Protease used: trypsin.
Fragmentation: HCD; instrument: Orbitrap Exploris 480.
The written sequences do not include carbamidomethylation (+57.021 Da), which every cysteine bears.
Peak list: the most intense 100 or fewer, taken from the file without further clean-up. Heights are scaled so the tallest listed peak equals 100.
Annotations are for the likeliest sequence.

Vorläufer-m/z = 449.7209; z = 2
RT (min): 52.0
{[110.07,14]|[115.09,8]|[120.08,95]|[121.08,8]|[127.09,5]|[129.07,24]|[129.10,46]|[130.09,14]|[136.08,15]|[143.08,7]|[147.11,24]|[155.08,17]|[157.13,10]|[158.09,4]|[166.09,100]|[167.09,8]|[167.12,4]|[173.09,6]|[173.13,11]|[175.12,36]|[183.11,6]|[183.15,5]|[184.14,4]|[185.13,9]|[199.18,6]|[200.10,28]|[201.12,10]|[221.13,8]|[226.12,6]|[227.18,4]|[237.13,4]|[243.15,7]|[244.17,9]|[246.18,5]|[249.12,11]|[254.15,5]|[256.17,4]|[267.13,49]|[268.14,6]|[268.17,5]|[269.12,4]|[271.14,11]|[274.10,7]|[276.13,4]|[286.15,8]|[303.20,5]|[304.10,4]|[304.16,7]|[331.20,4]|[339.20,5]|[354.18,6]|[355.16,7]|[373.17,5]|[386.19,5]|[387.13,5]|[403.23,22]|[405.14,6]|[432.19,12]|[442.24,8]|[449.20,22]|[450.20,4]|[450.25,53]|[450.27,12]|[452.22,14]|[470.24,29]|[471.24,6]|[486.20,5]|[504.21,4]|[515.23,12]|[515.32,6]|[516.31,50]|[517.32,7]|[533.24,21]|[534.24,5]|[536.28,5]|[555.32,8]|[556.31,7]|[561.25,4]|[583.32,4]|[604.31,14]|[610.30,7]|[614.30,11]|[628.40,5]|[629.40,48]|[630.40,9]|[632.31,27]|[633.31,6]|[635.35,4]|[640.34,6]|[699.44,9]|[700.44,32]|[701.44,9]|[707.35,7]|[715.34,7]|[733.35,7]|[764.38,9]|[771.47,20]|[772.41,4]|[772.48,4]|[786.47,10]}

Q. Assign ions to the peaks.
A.
120.08: imm. F
121.08: imm. F 13C
166.09: y1
167.09: y1 13C
249.12: y2-H2O
267.13: y2
268.14: y2 13C
274.10: internal GDT
304.10: internal MGD
373.17: internal GDTV
405.14: internal MGDT
432.19: b4
515.23: b5-H2O
533.24: b5
534.24: b5 13C
604.31: a6
614.30: b6-H2O
632.31: b6
633.31: b6 13C
715.34: b7-H2O
733.35: b7

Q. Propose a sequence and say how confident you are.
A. KMGDTVTF (98%)